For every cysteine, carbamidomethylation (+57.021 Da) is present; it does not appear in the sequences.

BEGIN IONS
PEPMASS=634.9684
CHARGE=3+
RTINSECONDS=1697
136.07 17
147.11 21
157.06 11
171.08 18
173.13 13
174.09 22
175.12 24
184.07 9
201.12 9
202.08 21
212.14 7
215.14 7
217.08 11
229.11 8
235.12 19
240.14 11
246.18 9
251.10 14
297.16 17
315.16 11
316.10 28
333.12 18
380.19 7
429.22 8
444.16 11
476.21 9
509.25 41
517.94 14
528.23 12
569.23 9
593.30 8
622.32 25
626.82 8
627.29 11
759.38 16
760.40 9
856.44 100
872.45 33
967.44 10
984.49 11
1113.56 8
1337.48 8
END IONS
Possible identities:
#1 NSITSATDEQPHIGNYR, probability 0.99
Mods: none
Calculated mass: 1901.8868 Da
Precursor mass error: -1.8 ppm
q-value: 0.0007
Organism: Mus musculus
Neutral mass: 1901.883 Da
Residues whose order the peaks leave open: N1-S2, T4-D8, G14-Y16
What each peak is:
175.12 y_1 +R
509.25 y_4 +GNY
622.32 y_5 +I
759.38 y_6 +H
380.19 y_6^2
856.44 y_7 +P
984.49 y_8 +Q
1113.56 y_9 +E
202.08 b_2 +NS
315.16 b_3 +I
184.07 b_2-H2O
297.16 b_3-H2O
174.09 a_2
173.13 internal SI-CO
201.12 internal SI
215.14 internal IT
217.08 internal TD
235.12 internal PH
136.07 immonium Y

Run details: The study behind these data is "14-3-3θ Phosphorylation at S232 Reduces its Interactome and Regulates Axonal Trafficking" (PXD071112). Sample species: Mus musculus. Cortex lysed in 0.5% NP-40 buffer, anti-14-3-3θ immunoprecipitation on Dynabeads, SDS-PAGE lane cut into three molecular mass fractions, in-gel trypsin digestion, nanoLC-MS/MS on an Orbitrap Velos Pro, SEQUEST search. Sample conditions: material: cerebral cortex; genotype: Cre control; sex: male; time: 3 months of age; extract: anti-14-3-3θ immunoprecipitation. The protein sample was treated with trypsin for digestion. Acquired on LTQ Orbitrap Velos with HCD.